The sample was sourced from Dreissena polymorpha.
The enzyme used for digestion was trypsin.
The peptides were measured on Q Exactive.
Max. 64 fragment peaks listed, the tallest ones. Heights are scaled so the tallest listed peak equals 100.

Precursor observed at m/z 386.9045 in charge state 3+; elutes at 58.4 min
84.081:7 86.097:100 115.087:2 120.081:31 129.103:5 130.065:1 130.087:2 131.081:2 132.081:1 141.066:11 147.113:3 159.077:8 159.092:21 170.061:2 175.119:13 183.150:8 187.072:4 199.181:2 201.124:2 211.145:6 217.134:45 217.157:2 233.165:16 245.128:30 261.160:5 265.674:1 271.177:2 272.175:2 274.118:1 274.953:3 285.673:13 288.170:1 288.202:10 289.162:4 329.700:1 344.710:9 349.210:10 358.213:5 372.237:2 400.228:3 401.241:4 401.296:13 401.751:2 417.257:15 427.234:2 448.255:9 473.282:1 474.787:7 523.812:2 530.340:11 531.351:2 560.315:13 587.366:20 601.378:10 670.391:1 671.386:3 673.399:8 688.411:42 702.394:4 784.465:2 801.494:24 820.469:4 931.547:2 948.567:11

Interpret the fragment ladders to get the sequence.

The 3+ precursor ion, m/z 386.9045, has neutral mass 1157.692 Da.

y ladder as read from the C-terminus, with water plus a proton (19.018) as the base:
y1 147.113: +128.095 = K
y3 417.257: +270.144 = a gap consistent with N + R
y4 530.340: +113.083 = L/I
y5 601.378: +71.038 = A
y6 688.411: +87.033 = S
y7 801.494: +113.083 = L/I
y8 948.567: +147.073 = F
Difference between MH+ and the last y ion: 210.13 = a gap consistent with L/I + P

The b ions, taken from the N-terminus, build up from a proton (1.007):
b2 211.145: +210.138 = a gap consistent with L/I + P
b3 358.213: +147.068 = F

Result: [gap 210.138]FLSAL[gap 270.144]K, incomplete where a mass is shown. Any L could be I.

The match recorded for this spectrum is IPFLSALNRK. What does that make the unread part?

210.138: IP, 210.137 by calculation
270.144: NR, 270.144 by calculation
The whole peptide comes to 1157.692 Da, against 1157.692 measured.

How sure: 99%
Matched peaks: [(147.113, "y1"), (417.257, "y3"), (530.340, "y4"), (265.674, "y4++"), (601.378, "y5"), (688.411, "y6"), (344.710, "y6++"), (801.494, "y7"), (948.567, "y8"), (474.787, "y8++"), (349.210, "y9+++"), (211.145, "b2"), (358.213, "b3"), (129.103, "y1-H2O"), (130.087, "y1-NH3"), (400.228, "y3-NH3"), (671.386, "y6-NH3"), (784.465, "y7-NH3"), (931.547, "y8-NH3"), (183.150, "a2"), (131.081, "internal SA-CO"), (141.066, "internal SA-H2O"), (159.077, "internal SA"), (201.124, "internal LS"), (217.134, "internal PF-CO"), (233.165, "internal FL-CO"), (245.128, "internal PF"), (261.160, "internal FL"), (84.081, "K-NH3 immonium"), (86.097, "L/I immonium"), (120.081, "F immonium")]